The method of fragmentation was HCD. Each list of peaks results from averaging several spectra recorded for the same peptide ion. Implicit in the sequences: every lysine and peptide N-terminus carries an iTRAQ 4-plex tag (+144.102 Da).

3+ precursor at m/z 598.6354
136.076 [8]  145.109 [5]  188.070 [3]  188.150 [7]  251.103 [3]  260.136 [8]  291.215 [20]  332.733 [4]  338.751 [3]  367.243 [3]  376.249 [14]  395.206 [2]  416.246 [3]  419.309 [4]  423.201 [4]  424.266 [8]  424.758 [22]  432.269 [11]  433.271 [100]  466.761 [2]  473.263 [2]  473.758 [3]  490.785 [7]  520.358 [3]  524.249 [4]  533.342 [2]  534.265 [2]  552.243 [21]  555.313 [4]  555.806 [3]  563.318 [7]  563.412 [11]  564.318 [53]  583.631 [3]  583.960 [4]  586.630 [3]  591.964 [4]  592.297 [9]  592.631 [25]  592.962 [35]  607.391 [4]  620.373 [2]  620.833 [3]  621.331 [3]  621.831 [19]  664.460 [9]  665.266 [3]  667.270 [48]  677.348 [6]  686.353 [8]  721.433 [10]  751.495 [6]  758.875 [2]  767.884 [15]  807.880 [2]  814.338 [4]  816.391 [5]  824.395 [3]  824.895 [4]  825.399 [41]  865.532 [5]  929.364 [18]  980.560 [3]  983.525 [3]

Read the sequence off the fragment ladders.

The 3+ precursor at m/z 598.6354 corresponds to a neutral mass of 1792.884 Da.

Starting from water plus a proton (19.018), the y series reads from the C-terminus:
y1 291.215: +272.197 = K(+144.10)
y2 563.412: +272.197 = K(+144.10)
y3 664.460: +101.048 = T
y4 751.495: +87.035 = S
y5 865.532: +114.037 = N
y6 980.560: +115.028 = D
Spacing between the final y ion and MH+: 813.33 = a gap, not read here

Stepping through the b ions from the N-terminus, beginning from a proton (1.007):
b1 260.136: +259.129 = D with the terminal +144.10
b2 423.201: +163.065 = Y
b3 552.243: +129.042 = E
b4 667.270: +115.027 = D
b5 814.338: +147.068 = F
b6 929.364: +115.026 = D

DYEDFDNSTKK matches; calculated mass 1792.884 Da.

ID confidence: 0.99
Identified fragments: 136.076 imm Y, 145.109 cleaved tag, 260.136 b1, 291.215 y1, 332.733 y3^2+, 367.243 y4-H2O^2+, 376.249 y4^2+, 395.206 a2, 423.201 b2, 424.266 y5-H2O^2+, 424.758 y5-NH3^2+, 433.271 y5^2+, 490.785 y6^2+, 524.249 a3, 552.243 b3, 555.313 y7-H2O^2+, 555.806 y7-NH3^2+, 563.412 y2, 564.318 y7^2+, 592.631 prec-H2O^3+, 592.962 prec-NH3^3+, 621.831 y8^2+, 664.460 y3, 667.270 b4, 677.348 y9-H2O^2+, 686.353 y9^2+, 751.495 y4, 758.875 y10-H2O^2+, 767.884 y10^2+, 814.338 b5, 865.532 y5, 929.364 b6, 980.560 y6